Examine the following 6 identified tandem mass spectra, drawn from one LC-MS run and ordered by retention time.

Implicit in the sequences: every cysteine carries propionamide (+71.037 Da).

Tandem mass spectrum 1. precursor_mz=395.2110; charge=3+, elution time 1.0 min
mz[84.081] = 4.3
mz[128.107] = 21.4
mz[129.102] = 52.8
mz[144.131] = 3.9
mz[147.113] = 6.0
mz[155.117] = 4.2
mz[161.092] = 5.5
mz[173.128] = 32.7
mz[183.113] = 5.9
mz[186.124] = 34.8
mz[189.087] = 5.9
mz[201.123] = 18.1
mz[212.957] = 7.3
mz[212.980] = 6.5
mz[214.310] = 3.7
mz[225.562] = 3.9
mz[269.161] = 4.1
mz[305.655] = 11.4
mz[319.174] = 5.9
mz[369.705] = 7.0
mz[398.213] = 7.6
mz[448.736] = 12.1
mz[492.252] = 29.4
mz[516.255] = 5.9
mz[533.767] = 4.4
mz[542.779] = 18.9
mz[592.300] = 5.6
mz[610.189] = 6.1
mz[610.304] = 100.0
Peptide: VTSTGKPGHGSR
P(correct): 0.99
Other candidates: none in contention
Chemical formula: C48H82N18O17; Calculated mass: 1182.6105 Da; Share of listed intensity explained: 71%; Protein's organism: Bos taurus; Measured neutral mass: 1182.611 Da
Assignments:
mz[84.081] = 4.3 = imm. K-NH3
mz[128.107] = 21.4 = ?
mz[129.102] = 52.8 = ?
mz[144.131] = 3.9 = ?
mz[147.113] = 6.0 = ?
mz[155.117] = 4.2 = ?
mz[161.092] = 5.5 = TS-CO internal
mz[173.128] = 32.7 = a_2
mz[183.113] = 5.9 = b_2-H2O
mz[186.124] = 34.8 = GK internal
mz[189.087] = 5.9 = TS internal
mz[201.123] = 18.1 = b_2
mz[212.957] = 7.3 = ?
mz[212.980] = 6.5 = ?
mz[214.310] = 3.7 = ?
mz[225.562] = 3.9 = ?
mz[269.161] = 4.1 = ?
mz[305.655] = 11.4 = y_6^2
mz[319.174] = 5.9 = y_3
mz[369.705] = 7.0 = y_7^2
mz[398.213] = 7.6 = y_8^2
mz[448.736] = 12.1 = y_9^2
mz[492.252] = 29.4 = y_10^2
mz[516.255] = 5.9 = ?
mz[533.767] = 4.4 = y_11-H2O^2
mz[542.779] = 18.9 = y_11^2
mz[592.300] = 5.6 = y_6-H2O
mz[610.189] = 6.1 = ?
mz[610.304] = 100.0 = y_6

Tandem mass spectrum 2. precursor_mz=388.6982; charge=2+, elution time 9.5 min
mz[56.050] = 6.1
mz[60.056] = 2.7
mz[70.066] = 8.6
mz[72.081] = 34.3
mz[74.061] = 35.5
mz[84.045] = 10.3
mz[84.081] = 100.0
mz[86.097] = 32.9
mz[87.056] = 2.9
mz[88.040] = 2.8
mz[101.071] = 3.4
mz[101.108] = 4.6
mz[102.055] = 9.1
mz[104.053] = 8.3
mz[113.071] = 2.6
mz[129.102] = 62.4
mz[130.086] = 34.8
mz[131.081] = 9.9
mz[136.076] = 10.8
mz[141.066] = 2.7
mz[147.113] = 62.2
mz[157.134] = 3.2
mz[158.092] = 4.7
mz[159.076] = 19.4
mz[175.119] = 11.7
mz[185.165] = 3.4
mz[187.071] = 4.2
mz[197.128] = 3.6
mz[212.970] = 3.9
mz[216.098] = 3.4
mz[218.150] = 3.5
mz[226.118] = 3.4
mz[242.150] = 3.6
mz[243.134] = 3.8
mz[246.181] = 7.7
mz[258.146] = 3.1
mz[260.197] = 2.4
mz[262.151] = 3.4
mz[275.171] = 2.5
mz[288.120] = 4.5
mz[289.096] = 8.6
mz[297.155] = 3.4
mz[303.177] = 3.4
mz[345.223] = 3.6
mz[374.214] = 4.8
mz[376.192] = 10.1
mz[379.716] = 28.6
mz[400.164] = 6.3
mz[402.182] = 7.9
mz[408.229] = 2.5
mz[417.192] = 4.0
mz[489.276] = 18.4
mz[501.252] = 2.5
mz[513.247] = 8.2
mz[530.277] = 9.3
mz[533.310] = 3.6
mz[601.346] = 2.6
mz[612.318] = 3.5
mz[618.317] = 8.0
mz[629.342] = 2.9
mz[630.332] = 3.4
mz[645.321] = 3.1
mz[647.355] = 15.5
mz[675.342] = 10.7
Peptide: TGELNSR
P(correct): 0.99
Other candidates: none in contention
Chemical formula: C30H53N11O13; Calculated mass: 775.3824 Da; Share of listed intensity explained: 27%; Measured neutral mass: 775.382 Da
Assignments:
mz[56.050] = 6.1 = ?
mz[60.056] = 2.7 = ?
mz[70.066] = 8.6 = ?
mz[72.081] = 34.3 = ?
mz[74.061] = 35.5 = a_1
mz[84.045] = 10.3 = imm. E-H2O
mz[84.081] = 100.0 = ?
mz[86.097] = 32.9 = imm. L/I
mz[87.056] = 2.9 = imm. N
mz[88.040] = 2.8 = ?
mz[101.071] = 3.4 = ?
mz[101.108] = 4.6 = ?
mz[102.055] = 9.1 = imm. E
mz[104.053] = 8.3 = ?
mz[113.071] = 2.6 = ?
mz[129.102] = 62.4 = ?
mz[130.086] = 34.8 = ?
mz[131.081] = 9.9 = a_2
mz[136.076] = 10.8 = ?
mz[141.066] = 2.7 = b_2-H2O
mz[147.113] = 62.2 = ?
mz[157.134] = 3.2 = ?
mz[158.092] = 4.7 = y_1-NH3
mz[159.076] = 19.4 = b_2
mz[175.119] = 11.7 = y_1
mz[185.165] = 3.4 = ?
mz[187.071] = 4.2 = ?
mz[197.128] = 3.6 = ?
mz[212.970] = 3.9 = ?
mz[216.098] = 3.4 = ?
mz[218.150] = 3.5 = ?
mz[226.118] = 3.4 = ?
mz[242.150] = 3.6 = ?
mz[243.134] = 3.8 = ?
mz[246.181] = 7.7 = ?
mz[258.146] = 3.1 = ?
mz[260.197] = 2.4 = ?
mz[262.151] = 3.4 = y_2
mz[275.171] = 2.5 = ?
mz[288.120] = 4.5 = b_3
mz[289.096] = 8.6 = ?
mz[297.155] = 3.4 = ?
mz[303.177] = 3.4 = ?
mz[345.223] = 3.6 = ?
mz[374.214] = 4.8 = ?
mz[376.192] = 10.1 = y_3
mz[379.716] = 28.6 = ?
mz[400.164] = 6.3 = ?
mz[402.182] = 7.9 = ?
mz[408.229] = 2.5 = ?
mz[417.192] = 4.0 = ?
mz[489.276] = 18.4 = y_4
mz[501.252] = 2.5 = ?
mz[513.247] = 8.2 = ?
mz[530.277] = 9.3 = ?
mz[533.310] = 3.6 = ?
mz[601.346] = 2.6 = ?
mz[612.318] = 3.5 = ?
mz[618.317] = 8.0 = y_5
mz[629.342] = 2.9 = ?
mz[630.332] = 3.4 = ?
mz[645.321] = 3.1 = ?
mz[647.355] = 15.5 = ?
mz[675.342] = 10.7 = y_6

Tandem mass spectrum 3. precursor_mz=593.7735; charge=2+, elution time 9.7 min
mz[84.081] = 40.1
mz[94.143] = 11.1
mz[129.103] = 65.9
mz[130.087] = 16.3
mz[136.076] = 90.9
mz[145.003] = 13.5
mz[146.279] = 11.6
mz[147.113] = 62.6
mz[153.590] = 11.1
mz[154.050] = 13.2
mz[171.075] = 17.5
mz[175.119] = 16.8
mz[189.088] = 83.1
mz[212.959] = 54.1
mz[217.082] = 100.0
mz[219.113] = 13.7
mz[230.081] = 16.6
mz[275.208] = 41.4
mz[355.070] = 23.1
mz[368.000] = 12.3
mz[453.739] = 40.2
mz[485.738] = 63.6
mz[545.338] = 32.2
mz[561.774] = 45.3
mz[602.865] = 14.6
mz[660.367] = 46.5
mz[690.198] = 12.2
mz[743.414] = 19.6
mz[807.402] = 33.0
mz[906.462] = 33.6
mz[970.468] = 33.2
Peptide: SEYM(ox)DGNVKK
P(correct): 0.99
Other candidates: none in contention
Chemical formula: C49H79N13O19S; Calculated mass: 1185.5336 Da; Share of listed intensity explained: 73%; Protein's organism: Bos taurus; Measured neutral mass: 1185.532 Da
Assignments:
mz[84.081] = 40.1 = imm. K-NH3
mz[94.143] = 11.1 = ?
mz[129.103] = 65.9 = y_1-H2O
mz[130.087] = 16.3 = y_1-NH3
mz[136.076] = 90.9 = imm. Y
mz[145.003] = 13.5 = ?
mz[146.279] = 11.6 = ?
mz[147.113] = 62.6 = y_1
mz[153.590] = 11.1 = ?
mz[154.050] = 13.2 = ?
mz[171.075] = 17.5 = ?
mz[175.119] = 16.8 = ?
mz[189.088] = 83.1 = a_2
mz[212.959] = 54.1 = ?
mz[217.082] = 100.0 = b_2
mz[219.113] = 13.7 = ?
mz[230.081] = 16.6 = ?
mz[275.208] = 41.4 = y_2
mz[355.070] = 23.1 = ?
mz[368.000] = 12.3 = ?
mz[453.739] = 40.2 = y_8-CH4SO^2
mz[485.738] = 63.6 = y_8^2
mz[545.338] = 32.2 = y_5
mz[561.774] = 45.3 = precursor-CH4SO^2
mz[602.865] = 14.6 = ?
mz[660.367] = 46.5 = y_6
mz[690.198] = 12.2 = ?
mz[743.414] = 19.6 = ?
mz[807.402] = 33.0 = y_7
mz[906.462] = 33.6 = ?
mz[970.468] = 33.2 = y_8

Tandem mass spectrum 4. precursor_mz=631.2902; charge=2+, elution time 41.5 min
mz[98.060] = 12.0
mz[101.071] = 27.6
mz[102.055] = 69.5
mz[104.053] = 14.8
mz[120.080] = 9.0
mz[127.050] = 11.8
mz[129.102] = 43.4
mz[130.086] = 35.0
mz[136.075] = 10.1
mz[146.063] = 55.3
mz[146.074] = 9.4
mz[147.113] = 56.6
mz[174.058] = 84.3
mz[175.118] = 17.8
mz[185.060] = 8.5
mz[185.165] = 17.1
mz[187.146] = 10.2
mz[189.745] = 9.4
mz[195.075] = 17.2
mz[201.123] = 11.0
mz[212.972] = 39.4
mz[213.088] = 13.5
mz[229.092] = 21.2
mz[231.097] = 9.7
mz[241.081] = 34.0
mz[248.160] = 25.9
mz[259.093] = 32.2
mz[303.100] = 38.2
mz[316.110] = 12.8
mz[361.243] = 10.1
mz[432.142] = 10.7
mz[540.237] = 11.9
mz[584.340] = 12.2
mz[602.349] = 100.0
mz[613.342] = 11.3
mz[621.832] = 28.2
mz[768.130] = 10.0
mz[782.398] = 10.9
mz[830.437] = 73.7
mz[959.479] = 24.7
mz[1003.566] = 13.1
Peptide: (ac)-MEEGGNPGSLTK
P(correct): 0.99
Other candidates: none in contention
Chemical formula: C51H84N14O21S; Calculated mass: 1260.5656 Da; Share of listed intensity explained: 71%; Protein's organism: Bos taurus; Measured neutral mass: 1260.566 Da
Assignments:
mz[98.060] = 12.0 = ?
mz[101.071] = 27.6 = ?
mz[102.055] = 69.5 = imm. E
mz[104.053] = 14.8 = imm. M
mz[120.080] = 9.0 = ?
mz[127.050] = 11.8 = ?
mz[129.102] = 43.4 = y_1-H2O
mz[130.086] = 35.0 = y_1-NH3
mz[136.075] = 10.1 = ?
mz[146.063] = 55.3 = a_1
mz[146.074] = 9.4 = ?
mz[147.113] = 56.6 = y_1
mz[174.058] = 84.3 = b_1
mz[175.118] = 17.8 = ?
mz[185.060] = 8.5 = ?
mz[185.165] = 17.1 = ?
mz[187.146] = 10.2 = ?
mz[189.745] = 9.4 = ?
mz[195.075] = 17.2 = ?
mz[201.123] = 11.0 = SL internal
mz[212.972] = 39.4 = ?
mz[213.088] = 13.5 = ?
mz[229.092] = 21.2 = GGN internal
mz[231.097] = 9.7 = EE-CO internal
mz[241.081] = 34.0 = EE-H2O internal
mz[248.160] = 25.9 = y_2
mz[259.093] = 32.2 = EE internal
mz[303.100] = 38.2 = b_2
mz[316.110] = 12.8 = ?
mz[361.243] = 10.1 = y_3
mz[432.142] = 10.7 = b_3
mz[540.237] = 11.9 = ?
mz[584.340] = 12.2 = y_6-H2O
mz[602.349] = 100.0 = y_6
mz[613.342] = 11.3 = ?
mz[621.832] = 28.2 = ?
mz[768.130] = 10.0 = ?
mz[782.398] = 10.9 = ?
mz[830.437] = 73.7 = y_9
mz[959.479] = 24.7 = y_10
mz[1003.566] = 13.1 = ?

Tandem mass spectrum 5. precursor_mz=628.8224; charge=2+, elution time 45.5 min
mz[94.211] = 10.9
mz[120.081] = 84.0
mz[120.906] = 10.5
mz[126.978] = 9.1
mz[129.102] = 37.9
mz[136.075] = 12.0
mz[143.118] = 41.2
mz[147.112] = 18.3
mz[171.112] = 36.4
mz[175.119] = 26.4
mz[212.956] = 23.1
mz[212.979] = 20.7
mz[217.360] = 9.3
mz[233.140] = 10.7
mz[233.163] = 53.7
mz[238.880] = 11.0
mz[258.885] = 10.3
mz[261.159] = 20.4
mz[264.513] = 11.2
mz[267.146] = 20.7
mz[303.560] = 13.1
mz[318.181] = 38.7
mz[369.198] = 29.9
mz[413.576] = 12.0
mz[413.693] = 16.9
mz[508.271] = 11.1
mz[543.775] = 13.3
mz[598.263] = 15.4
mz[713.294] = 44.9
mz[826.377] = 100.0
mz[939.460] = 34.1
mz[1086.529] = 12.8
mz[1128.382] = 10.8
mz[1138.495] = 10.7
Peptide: AVFILDNDGHR
P(correct): 0.99
Other candidates: none in contention
Chemical formula: C55H85N17O17; Calculated mass: 1255.6309 Da; Share of listed intensity explained: 66%; Protein's organism: Bos taurus; Measured neutral mass: 1255.630 Da
Assignments:
mz[94.211] = 10.9 = ?
mz[120.081] = 84.0 = imm. F
mz[120.906] = 10.5 = ?
mz[126.978] = 9.1 = ?
mz[129.102] = 37.9 = ?
mz[136.075] = 12.0 = ?
mz[143.118] = 41.2 = a_2
mz[147.112] = 18.3 = ?
mz[171.112] = 36.4 = b_2
mz[175.119] = 26.4 = y_1
mz[212.956] = 23.1 = ?
mz[212.979] = 20.7 = ?
mz[217.360] = 9.3 = ?
mz[233.140] = 10.7 = ?
mz[233.163] = 53.7 = FI-CO internal
mz[238.880] = 11.0 = ?
mz[258.885] = 10.3 = ?
mz[261.159] = 20.4 = FI internal
mz[264.513] = 11.2 = ?
mz[267.146] = 20.7 = ?
mz[303.560] = 13.1 = ?
mz[318.181] = 38.7 = b_3
mz[369.198] = 29.9 = y_3
mz[413.576] = 12.0 = ?
mz[413.693] = 16.9 = y_7^2
mz[508.271] = 11.1 = ?
mz[543.775] = 13.3 = ?
mz[598.263] = 15.4 = y_5
mz[713.294] = 44.9 = y_6
mz[826.377] = 100.0 = y_7
mz[939.460] = 34.1 = y_8
mz[1086.529] = 12.8 = y_9
mz[1128.382] = 10.8 = ?
mz[1138.495] = 10.7 = ?

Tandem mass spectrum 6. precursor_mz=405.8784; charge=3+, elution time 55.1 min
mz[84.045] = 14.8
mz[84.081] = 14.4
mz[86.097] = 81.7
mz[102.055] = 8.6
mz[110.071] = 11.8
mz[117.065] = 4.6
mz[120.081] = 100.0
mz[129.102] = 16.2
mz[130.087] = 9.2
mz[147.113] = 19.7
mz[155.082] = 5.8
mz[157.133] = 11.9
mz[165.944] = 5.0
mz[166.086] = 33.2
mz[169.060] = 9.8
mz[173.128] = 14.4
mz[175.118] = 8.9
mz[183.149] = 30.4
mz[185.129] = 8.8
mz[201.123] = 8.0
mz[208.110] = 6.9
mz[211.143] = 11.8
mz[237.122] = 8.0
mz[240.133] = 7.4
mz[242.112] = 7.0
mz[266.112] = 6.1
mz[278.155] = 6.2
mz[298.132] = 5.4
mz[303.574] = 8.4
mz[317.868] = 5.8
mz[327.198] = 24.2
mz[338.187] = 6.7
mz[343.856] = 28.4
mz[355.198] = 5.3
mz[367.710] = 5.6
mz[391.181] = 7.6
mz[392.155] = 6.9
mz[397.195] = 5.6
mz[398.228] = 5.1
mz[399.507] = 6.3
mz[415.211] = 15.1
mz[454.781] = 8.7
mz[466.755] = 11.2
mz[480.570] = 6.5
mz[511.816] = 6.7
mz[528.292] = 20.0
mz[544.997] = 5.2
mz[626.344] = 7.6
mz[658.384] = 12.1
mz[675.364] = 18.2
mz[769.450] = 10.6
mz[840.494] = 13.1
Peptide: EGPGSLFIHMK
P(correct): 0.99
Other candidates: none in contention
Chemical formula: C55H86N14O15S; Calculated mass: 1214.6118 Da; Share of listed intensity explained: 61%; Protein's organism: Bos taurus; Measured neutral mass: 1214.613 Da
Assignments:
mz[84.045] = 14.8 = imm. E-H2O
mz[84.081] = 14.4 = imm. K-NH3
mz[86.097] = 81.7 = imm. L/I
mz[102.055] = 8.6 = a_1
mz[110.071] = 11.8 = imm. H
mz[117.065] = 4.6 = ?
mz[120.081] = 100.0 = imm. F
mz[129.102] = 16.2 = y_1-H2O
mz[130.087] = 9.2 = y_1-NH3
mz[147.113] = 19.7 = y_1
mz[155.082] = 5.8 = GP internal
mz[157.133] = 11.9 = ?
mz[165.944] = 5.0 = ?
mz[166.086] = 33.2 = ?
mz[169.060] = 9.8 = b_2-H2O
mz[173.128] = 14.4 = SL-CO internal
mz[175.118] = 8.9 = ?
mz[183.149] = 30.4 = ?
mz[185.129] = 8.8 = ?
mz[201.123] = 8.0 = SL internal
mz[208.110] = 6.9 = y_3^2
mz[211.143] = 11.8 = ?
mz[237.122] = 8.0 = ?
mz[240.133] = 7.4 = ?
mz[242.112] = 7.0 = PGS internal
mz[266.112] = 6.1 = b_3-H2O
mz[278.155] = 6.2 = y_2
mz[298.132] = 5.4 = ?
mz[303.574] = 8.4 = ?
mz[317.868] = 5.8 = ?
mz[327.198] = 24.2 = ?
mz[338.187] = 6.7 = y_5^2
mz[343.856] = 28.4 = y_9^3
mz[355.198] = 5.3 = PGSL internal
mz[367.710] = 5.6 = ?
mz[391.181] = 7.6 = ?
mz[392.155] = 6.9 = ?
mz[397.195] = 5.6 = ?
mz[398.228] = 5.1 = ?
mz[399.507] = 6.3 = ?
mz[415.211] = 15.1 = y_3
mz[454.781] = 8.7 = ?
mz[466.755] = 11.2 = y_8^2
mz[480.570] = 6.5 = ?
mz[511.816] = 6.7 = ?
mz[528.292] = 20.0 = y_4
mz[544.997] = 5.2 = ?
mz[626.344] = 7.6 = ?
mz[658.384] = 12.1 = ?
mz[675.364] = 18.2 = y_5
mz[769.450] = 10.6 = ?
mz[840.494] = 13.1 = ?

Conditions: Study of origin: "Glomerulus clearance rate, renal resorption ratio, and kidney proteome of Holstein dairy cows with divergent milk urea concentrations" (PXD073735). Material from Bos taurus was analysed. The study asks why Holstein dairy cows with high milk urea concentrations have lower renal clearance of urea, uric acid and creatinine. It compares renal clearance and the kidney cortex and medulla proteome of 9 high-milk-urea cows with 9 low-milk-urea cows kept on the same diet. Sample conditions: strain: German Holstein; material: kidney cortex and medulla; medium: total mixed ration, 15% crude protein. Protein cleavage by trypsin. The measurements were made on Q Exactive HF.